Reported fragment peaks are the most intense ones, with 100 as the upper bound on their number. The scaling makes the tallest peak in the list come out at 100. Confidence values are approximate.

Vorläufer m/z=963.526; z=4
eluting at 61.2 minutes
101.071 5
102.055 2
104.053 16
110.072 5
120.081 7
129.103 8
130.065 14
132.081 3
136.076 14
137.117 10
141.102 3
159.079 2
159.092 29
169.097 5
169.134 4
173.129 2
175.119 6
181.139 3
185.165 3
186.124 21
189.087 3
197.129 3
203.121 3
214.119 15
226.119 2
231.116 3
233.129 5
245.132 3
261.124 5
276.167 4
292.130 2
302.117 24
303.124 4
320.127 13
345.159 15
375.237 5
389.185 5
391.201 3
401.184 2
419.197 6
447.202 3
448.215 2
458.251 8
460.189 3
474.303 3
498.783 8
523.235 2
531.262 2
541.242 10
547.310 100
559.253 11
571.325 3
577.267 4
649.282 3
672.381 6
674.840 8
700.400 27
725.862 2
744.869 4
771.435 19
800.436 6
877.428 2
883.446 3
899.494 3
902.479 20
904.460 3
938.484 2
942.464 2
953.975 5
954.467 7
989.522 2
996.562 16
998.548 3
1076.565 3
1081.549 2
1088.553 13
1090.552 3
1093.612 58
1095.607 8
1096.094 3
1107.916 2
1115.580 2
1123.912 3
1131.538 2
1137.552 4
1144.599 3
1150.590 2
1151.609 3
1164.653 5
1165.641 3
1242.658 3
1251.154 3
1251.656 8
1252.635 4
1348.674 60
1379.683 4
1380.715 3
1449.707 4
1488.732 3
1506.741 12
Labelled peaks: 175.119 y1, 800.436 y7, 899.494 y8, 996.562 y9, 498.783 y9^2, 1093.612 y10, 547.310 y10^2, 1164.653 y11, 214.119 b2, 345.159 b3, 458.251 b4, 571.325 b5, 672.381 b6, 1242.658 b23-NH3^2, 186.124 a2, 141.102 internal AP-CO, 169.097 internal AP, 169.134 internal PV-CO, 197.129 internal PV, 203.121 internal VM-CO, 231.116 internal VM, 245.132 internal MI, 101.071 imm. Q, 102.055 imm. E, 104.053 imm. M, 136.076 imm. Y, 159.092 imm. W
Leading candidate: NVMILTNPVAAKKNVSINTVTYEWAPPVQNQALAR
Certainty: good, 90%
Other contenders: none
PTMs: none; Theoretical neutral mass: 3850.0564 Da; Intensity explained: 45%; Species: Homo sapiens; Stretches of unproven order: N1-V2, N7-W24, Q29-A34

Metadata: The sample was obtained from Homo sapiens. Experimental condition: material: cell lysate; method: SILAC, Q Exactive; silac pair: MCF-10A vs MCF-7. The peptides come from proteins digested with trypsin. Fragmentation | HCD.